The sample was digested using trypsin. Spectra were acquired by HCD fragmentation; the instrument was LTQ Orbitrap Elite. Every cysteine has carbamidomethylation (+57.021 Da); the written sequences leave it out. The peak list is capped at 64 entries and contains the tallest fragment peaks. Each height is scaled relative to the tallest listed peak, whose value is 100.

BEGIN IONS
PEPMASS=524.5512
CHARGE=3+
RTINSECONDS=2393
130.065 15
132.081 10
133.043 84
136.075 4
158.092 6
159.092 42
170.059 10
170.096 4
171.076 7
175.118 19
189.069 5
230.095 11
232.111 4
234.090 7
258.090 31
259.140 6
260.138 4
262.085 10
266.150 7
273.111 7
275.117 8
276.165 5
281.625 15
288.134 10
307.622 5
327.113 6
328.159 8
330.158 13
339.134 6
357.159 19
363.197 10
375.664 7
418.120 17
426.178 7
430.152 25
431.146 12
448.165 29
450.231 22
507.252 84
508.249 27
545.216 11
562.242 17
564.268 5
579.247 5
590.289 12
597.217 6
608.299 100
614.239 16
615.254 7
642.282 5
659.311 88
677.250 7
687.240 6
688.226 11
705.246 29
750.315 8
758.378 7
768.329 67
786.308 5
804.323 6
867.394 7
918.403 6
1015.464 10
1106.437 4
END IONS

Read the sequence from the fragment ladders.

From precursor m/z 524.5512 and charge 3+, the neutral mass comes to 1570.632 Da.

y series from the C-terminal end, starting value H2O + H+ (19.018):
y1 175.118: +156.100 = R
y2 276.165: +101.047 = T
y3 363.197: +87.032 = S
y4 450.231: +87.034 = S
y5 507.252: +57.021 = G
y6 608.299: +101.047 = T
y7 768.329: +160.030 = C(+57.02)
y8 867.394: +99.065 = V
The gap from the last y ion to the whole peptide (MH+) is 704.25, which corresponds to a stretch of undetermined residues

b ions read from the N-terminal end; the starting point is a proton (1.007):
b2 288.134: +287.127 = perhaps M + R, or T + W (order unknown)
b3 448.165: +160.031 = C(+57.02)
b4 545.216: +97.051 = P
b5 705.246: +160.030 = C(+57.02)
b6 804.323: +99.077 = V

That gives <gap 287.127>CPCVCTGSSTR; these steps do not settle the rest.

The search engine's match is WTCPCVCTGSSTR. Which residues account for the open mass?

287.127: WT, 287.127 by calculation
Its calculated mass is 1570.633 Da, and the precursor gives 1570.632.

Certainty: 0.99
Interpreted peaks: {"immonium C(cam)": 133.043, "y1-NH3+": 158.092, "immonium W": 159.092, "y1+": 175.118, "int(CP-CO)": 230.095, "int(TC-CO)": 234.090, "int(CP)": 258.090, "y2-NH3+": 259.140, "a2+": 260.138, "int(TC)": 262.085, "y2+": 276.165, "b2+": 288.134, "int(PCV)": 357.159, "y3+": 363.197, "y7-H2O++": 375.664, "int(CPC)": 418.120, "b3-H2O+": 430.152, "b3+": 448.165, "y4+": 450.231, "y5+": 507.252, "b4+": 545.216, "y6-H2O+": 590.289, "y6+": 608.299, "a5+": 677.250, "b5-H2O+": 687.240, "b5+": 705.246, "y7-H2O+": 750.315, "y7+": 768.329, "b6-H2O+": 786.308, "b6+": 804.323, "y8+": 867.394}